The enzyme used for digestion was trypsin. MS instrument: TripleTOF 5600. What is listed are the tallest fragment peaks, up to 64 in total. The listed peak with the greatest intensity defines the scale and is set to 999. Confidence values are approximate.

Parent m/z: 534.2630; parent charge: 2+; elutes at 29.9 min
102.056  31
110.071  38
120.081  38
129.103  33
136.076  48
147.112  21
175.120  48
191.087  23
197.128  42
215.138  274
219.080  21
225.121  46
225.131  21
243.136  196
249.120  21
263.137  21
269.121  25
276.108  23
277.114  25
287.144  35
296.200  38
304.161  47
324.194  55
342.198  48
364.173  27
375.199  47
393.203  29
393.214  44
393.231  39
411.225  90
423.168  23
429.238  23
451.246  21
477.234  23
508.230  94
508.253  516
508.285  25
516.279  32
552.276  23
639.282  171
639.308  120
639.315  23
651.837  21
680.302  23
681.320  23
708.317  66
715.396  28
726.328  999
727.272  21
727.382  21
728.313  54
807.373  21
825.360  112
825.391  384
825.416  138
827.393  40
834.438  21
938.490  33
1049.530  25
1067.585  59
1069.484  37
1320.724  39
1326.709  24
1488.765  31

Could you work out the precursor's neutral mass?
Mass (neutral) 1066.511 Da, computed as (m/z − 1.00728) × 2.

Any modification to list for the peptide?
No, none.

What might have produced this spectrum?
ELVSMGFER (confidence 99%)

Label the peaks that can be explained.
102.056: a1, 120.081: immonium F, 175.120: y1, 191.087: int. SM-CO, 215.138: a2, 219.080: int. SM, 225.121: b2-H2O, 243.136: b2, 304.161: y2, 324.194: b3-H2O, 342.198: b3, 411.225: b4-H2O, 423.168: int. SMGF, 429.238: b4, 508.253: y4, 639.282: y5, 708.317: y6-H2O, 726.328: y6, 807.373: y7-H2O, 825.391: y7, 938.490: y8